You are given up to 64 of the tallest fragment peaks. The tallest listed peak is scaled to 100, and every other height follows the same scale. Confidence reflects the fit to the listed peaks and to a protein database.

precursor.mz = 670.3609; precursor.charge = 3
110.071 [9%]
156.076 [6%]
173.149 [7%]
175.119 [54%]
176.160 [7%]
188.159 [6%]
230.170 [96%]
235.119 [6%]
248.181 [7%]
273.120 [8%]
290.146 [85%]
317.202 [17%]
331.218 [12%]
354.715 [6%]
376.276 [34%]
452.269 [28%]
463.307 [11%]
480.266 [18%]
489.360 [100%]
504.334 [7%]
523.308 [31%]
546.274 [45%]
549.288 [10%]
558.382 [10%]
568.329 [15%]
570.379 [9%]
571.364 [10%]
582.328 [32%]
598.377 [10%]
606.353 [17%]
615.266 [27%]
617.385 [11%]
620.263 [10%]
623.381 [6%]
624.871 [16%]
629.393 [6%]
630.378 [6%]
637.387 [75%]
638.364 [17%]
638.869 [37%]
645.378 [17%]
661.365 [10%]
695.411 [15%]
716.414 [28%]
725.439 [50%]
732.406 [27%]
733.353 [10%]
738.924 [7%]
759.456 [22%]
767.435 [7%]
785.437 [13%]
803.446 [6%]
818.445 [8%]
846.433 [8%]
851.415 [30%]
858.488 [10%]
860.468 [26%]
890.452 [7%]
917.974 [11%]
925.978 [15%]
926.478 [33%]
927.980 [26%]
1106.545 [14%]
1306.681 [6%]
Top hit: [TMT6plex]-SGGDK[TMT6plex]PYLISGADDR - confident
Mods: a TMT 6/10/11-plex tag on the N-terminus and a TMT 6/10/11-plex tag on K5; Monoisotopic mass: 2008.0631 Da; Error: -1.1 ppm; Explained intensity: 40%; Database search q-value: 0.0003; Precursor neutral mass: 2008.061 Da; Order not shown by the fragments: G2-D4, P6-Y7, A12-D13
Fragment matches:
110.071 [9%] ?
156.076 [6%] ?
173.149 [7%] ?
175.119 [54%] y1
176.160 [7%] ?
188.159 [6%] ?
230.170 [96%] intact tag
235.119 [6%] ?
248.181 [7%] ?
273.120 [8%] y2-NH3
290.146 [85%] y2
317.202 [17%] b1
331.218 [12%] ?
354.715 [6%] ?
376.276 [34%] ?
452.269 [28%] b5++
463.307 [11%] ?
480.266 [18%] ?
489.360 [100%] ?
504.334 [7%] ?
523.308 [31%] ?
546.274 [45%] b4
549.288 [10%] ?
558.382 [10%] ?
568.329 [15%] ?
570.379 [9%] ?
571.364 [10%] ?
582.328 [32%] b7++
598.377 [10%] ?
606.353 [17%] ?
615.266 [27%] ?
617.385 [11%] ?
620.263 [10%] y6
623.381 [6%] ?
624.871 [16%] ?
629.393 [6%] ?
630.378 [6%] ?
637.387 [75%] ?
638.364 [17%] ?
638.869 [37%] b8++
645.378 [17%] ?
661.365 [10%] ?
695.411 [15%] b9++
716.414 [28%] ?
725.439 [50%] ?
732.406 [27%] y11++
733.353 [10%] y7
738.924 [7%] b10++
759.456 [22%] ?
767.435 [7%] b11++
785.437 [13%] ?
803.446 [6%] ?
818.445 [8%] ?
846.433 [8%] y8
851.415 [30%] ?
858.488 [10%] ?
860.468 [26%] b13++
890.452 [7%] ?
917.974 [11%] b14++
925.978 [15%] ?
926.478 [33%] ?
927.980 [26%] ?
1106.545 [14%] y10
1306.681 [6%] ?

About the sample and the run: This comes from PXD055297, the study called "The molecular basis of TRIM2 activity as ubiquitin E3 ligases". The study covers Homo sapiens and Mus musculus. Recorded for this sample: method: TMT isobaric labelling, high pH reversed-phase fractionation, nanoLC-MS/MS DDA; fraction: fraction 11. Peptides were generated by digestion with trypsin. The data were collected using HCD fragmentation.